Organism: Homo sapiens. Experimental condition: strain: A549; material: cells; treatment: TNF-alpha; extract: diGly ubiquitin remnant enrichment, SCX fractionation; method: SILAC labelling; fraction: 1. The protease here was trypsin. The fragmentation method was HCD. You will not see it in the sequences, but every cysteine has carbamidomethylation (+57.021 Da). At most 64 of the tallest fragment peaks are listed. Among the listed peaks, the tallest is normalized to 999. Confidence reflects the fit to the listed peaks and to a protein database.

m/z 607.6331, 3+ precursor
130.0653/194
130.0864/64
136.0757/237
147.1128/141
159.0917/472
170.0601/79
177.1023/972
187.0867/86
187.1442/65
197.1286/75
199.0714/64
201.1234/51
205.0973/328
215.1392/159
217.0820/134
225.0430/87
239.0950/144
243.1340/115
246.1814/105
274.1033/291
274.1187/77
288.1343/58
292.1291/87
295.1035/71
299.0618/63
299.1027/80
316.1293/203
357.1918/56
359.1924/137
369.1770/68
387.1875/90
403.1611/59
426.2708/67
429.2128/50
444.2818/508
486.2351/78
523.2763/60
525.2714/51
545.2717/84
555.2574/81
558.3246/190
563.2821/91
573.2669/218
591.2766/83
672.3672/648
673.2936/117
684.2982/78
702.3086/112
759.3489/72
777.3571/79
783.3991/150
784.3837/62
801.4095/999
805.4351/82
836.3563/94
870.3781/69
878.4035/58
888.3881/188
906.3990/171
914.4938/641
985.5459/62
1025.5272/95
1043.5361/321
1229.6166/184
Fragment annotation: y1 +K (147.1128), y2 +V (246.1814), y4 +PT (444.2818), y5 +N (558.3246), y6 +N (672.3672), y7 +E (801.4095), y8 +I (914.4938), y9 +E (1043.5361), y10 +W (1229.6166), b2 +GF (205.0973), b3 +S (292.1291), b6 +EGL (591.2766), b7 +W (777.3571), b8 +E (906.3990), y1-17 (130.0864), y4-18 (426.2708), y7-18 (783.3991), y7-17 (784.3837), y9-18 (1025.5272), b2-18 (187.0867), b3-18 (274.1187), b4-18 (403.1611), b6-18 (573.2669), b7-18 (759.3489), b8-18 (888.3881), a2 (177.1023), a6 (563.2821), a8 (878.4035), int(SE-18) (199.0714), int(TV) (201.1234), int(EI-28) (215.1392), int(SE) (217.0820), int(EI) (243.1340), int(SEG) (274.1033), int(WE-28) (288.1343), int(WE) (316.1293), int(GLW) (357.1918), int(SEGL) (387.1875), int(LWE) (429.2128), int(EGLW) (486.2351), imm. W (159.0917)
Top candidate: GFSEGLWEIENNPTVK selected as M+1 (probable, 90%)
Mods: none
Cleavages seen: 11 of 15
Taxon: Homo sapiens
Order taken from the database: G1-F2, E4-L6, P13-T14